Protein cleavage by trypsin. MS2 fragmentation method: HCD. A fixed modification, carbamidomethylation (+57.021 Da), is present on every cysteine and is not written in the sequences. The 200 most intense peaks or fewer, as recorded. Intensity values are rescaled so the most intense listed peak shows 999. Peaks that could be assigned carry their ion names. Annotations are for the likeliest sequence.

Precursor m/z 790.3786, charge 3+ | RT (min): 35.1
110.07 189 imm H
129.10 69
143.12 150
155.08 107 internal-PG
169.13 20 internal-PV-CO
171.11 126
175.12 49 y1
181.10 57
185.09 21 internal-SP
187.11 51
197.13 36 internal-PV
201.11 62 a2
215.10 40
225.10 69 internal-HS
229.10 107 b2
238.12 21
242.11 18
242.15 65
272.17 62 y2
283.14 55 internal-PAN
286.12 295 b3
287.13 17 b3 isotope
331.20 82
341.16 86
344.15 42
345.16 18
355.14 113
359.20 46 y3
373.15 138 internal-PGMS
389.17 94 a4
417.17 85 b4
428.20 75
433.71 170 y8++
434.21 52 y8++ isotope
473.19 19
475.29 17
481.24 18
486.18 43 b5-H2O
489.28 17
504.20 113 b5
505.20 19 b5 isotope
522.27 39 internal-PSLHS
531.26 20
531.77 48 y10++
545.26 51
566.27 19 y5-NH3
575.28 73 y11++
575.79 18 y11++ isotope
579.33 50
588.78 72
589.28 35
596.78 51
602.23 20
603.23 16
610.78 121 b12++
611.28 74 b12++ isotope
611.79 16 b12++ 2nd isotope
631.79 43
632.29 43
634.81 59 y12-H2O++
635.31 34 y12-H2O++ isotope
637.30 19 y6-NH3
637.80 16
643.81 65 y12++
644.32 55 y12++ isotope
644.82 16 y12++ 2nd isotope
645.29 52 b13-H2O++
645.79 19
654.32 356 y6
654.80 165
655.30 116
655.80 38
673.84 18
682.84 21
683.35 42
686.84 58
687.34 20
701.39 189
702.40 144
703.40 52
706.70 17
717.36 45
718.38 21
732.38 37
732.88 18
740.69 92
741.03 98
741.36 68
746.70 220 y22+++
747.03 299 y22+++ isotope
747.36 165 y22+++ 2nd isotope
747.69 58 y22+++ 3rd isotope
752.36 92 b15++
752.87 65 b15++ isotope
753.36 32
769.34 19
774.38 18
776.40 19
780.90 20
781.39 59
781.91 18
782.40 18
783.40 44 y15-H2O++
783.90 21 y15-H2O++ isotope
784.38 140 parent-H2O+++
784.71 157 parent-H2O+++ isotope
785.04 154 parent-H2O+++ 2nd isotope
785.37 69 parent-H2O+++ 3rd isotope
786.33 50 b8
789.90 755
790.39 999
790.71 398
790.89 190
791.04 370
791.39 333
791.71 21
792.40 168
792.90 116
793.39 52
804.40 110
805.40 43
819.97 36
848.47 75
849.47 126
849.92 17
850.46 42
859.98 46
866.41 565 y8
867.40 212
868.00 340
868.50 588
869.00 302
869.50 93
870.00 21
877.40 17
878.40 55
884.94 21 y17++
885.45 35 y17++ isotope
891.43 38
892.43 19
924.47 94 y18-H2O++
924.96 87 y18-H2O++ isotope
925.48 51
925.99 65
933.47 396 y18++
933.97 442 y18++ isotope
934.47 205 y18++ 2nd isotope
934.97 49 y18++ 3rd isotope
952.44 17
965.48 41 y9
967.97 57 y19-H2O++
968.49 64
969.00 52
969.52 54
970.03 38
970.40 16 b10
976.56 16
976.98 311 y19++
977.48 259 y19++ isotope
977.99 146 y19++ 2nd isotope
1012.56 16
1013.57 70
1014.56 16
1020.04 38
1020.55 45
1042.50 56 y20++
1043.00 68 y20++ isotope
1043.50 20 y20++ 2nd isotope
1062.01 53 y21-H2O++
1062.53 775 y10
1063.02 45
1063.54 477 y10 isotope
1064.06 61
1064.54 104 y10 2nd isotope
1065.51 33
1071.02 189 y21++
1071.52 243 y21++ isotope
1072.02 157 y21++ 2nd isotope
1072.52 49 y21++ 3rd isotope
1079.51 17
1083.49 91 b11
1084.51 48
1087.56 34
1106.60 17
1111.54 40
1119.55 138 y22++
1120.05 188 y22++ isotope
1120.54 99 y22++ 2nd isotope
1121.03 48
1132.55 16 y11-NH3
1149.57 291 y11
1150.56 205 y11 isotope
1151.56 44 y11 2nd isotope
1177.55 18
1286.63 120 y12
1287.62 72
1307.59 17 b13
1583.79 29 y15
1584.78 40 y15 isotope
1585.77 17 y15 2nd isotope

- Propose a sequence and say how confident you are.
  MPGMSPANPSLHSPVPDASHSPR (confidence 99%)